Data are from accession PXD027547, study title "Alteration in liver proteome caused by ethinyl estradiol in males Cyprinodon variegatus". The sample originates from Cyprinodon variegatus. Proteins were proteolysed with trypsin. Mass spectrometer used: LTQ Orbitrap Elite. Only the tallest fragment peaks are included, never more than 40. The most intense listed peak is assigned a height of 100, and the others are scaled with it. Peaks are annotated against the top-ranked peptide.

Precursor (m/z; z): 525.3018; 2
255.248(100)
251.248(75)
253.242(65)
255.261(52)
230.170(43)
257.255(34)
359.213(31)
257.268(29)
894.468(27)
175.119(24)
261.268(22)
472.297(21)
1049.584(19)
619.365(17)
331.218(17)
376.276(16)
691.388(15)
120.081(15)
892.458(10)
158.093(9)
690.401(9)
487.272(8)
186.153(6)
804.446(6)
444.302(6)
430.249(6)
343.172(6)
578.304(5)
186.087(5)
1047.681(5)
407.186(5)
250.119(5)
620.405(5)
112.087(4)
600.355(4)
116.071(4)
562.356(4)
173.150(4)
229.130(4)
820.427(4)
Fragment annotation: 175.119 y1 +R; 578.304 y5; 691.388 y6 +I; 359.213 b1 +[+229.1629]-E; 472.297 b2 +I; 619.365 b3 +F; 690.401 b4 +A; 804.446 b5 +N; 158.093 y1-NH3; 229.130 y2-NH3; 343.172 y3-NH3; 331.218 a1; 444.302 a2; 112.087 immonium R-NH3; 120.081 immonium F; 230.170 whole tag
Suggested sequence: [+229.1629]-EIFANAR
Confidence: 99%
PTMs: a TMT 6/10/11-plex tag on the N-terminus | Molecular formula: C44[13C]4H77N12[15N]O13 | Theoretical neutral mass: 1048.5868 Da | Error: +2.1 ppm | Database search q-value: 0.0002 | Protein: Twinfilin-1 (A0A3Q2CA76) | Position in protein: 15-21 | Organism: Cyprinodon variegatus | Observed mass: 1048.589 Da | Order not fixed by the main ion series: none